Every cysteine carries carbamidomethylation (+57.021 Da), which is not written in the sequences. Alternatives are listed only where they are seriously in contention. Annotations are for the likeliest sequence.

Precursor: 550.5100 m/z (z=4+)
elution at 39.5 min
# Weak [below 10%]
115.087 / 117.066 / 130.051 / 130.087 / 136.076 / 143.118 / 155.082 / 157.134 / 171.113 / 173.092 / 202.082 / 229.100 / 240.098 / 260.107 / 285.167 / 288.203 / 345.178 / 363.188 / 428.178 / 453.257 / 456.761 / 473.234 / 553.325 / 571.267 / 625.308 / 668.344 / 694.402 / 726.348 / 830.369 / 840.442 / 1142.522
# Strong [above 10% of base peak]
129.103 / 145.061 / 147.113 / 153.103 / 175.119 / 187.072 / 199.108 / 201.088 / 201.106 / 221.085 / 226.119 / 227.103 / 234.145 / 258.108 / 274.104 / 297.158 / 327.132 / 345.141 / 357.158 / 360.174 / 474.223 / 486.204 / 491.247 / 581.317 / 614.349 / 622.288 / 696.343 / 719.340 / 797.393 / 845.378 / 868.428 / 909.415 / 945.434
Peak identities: 147.113: y1 | 234.145: y2 | 363.188: y3 | 491.247: y4 | 622.288: y5 | 719.340: y6 | 360.174: y6^2 | 945.434: y8 | 145.061: b2 | 274.104: b3 | 345.141: b4 | 845.378: b9 | 571.267: b12^2 | 129.103: y1-H2O | 130.087: y1-NH3 | 345.178: y3-H2O | 173.092: y3-H2O^2 | 473.234: y4-H2O | 474.223: y4-NH3 | 830.369: y7-H2O | 868.428: y16-H2O^2 | 327.132: b4-H2O | 428.178: b5-H2O | 117.066: a2 | 187.072: internal GE | 199.108: internal PE-CO | 201.088: internal EA | 201.106: internal PM-CO | 226.119: internal PQ | 227.103: internal PE | 229.100: internal PM | 240.098: internal QE-H2O | 258.108: internal QE | 260.107: internal MQ | 285.167: internal GAR | 297.158: internal PQA | 357.158: internal PMQ | 453.257: internal ARPQ | 486.204: internal EPMQ
Assignment: SGEATDGARPQALPEPMQESK (90%)
PTMs: none | Theoretical neutral mass: 2198.0274 Da | Intensity explained: 75% | Source protein: Chromogranin-A (CHGA, P10645) | Residues: 142-162

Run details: This sample is of Homo sapiens origin. Proteolytic enzyme: trypsin. The fragments were produced by HCD.